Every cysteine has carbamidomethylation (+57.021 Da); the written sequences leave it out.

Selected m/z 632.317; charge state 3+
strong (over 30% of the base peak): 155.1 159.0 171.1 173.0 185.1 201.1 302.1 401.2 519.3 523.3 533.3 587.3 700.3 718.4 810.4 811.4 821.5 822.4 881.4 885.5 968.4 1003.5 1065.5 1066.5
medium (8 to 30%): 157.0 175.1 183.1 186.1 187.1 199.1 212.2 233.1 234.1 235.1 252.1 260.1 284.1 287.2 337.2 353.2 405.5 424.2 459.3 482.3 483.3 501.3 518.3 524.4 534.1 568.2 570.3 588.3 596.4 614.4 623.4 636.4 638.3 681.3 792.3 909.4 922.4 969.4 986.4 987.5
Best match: GDK(+8)DGSLEVTGQLGEVM(ox)K(+8)
How sure: 99%
Other possibilities: none close
Calculated mass: 1893.9325 Da | Explained intensity: 32% | Bond coverage: 12 of 17 | Protein: Lon protease homolog, mitochondrial (LONP1, P36776) | Neutral mass: 1893.929 Da | Stretches of unproven order: G1-D2, K3-D4, G5-S6, G11-Q12, G14-E15
Ion assignments:
587.3 y5
173.0 b2
201.1 y3^2
700.3 y6
302.1 y2
810.4 b8
885.5 y8
401.2 y3
155.1 y1
681.3 b7
588.3 y5 13C
986.4 y9
570.3 y5-17
987.5 y9 13C
792.3 b8-18
424.2 b4
909.4 b9
568.2 b6

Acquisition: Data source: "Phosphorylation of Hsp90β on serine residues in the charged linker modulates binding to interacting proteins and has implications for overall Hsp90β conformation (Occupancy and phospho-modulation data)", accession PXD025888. The sample was taken from Homo sapiens. Data were collected on Orbitrap Fusion. Fragment tolerance: 0.5 m/z.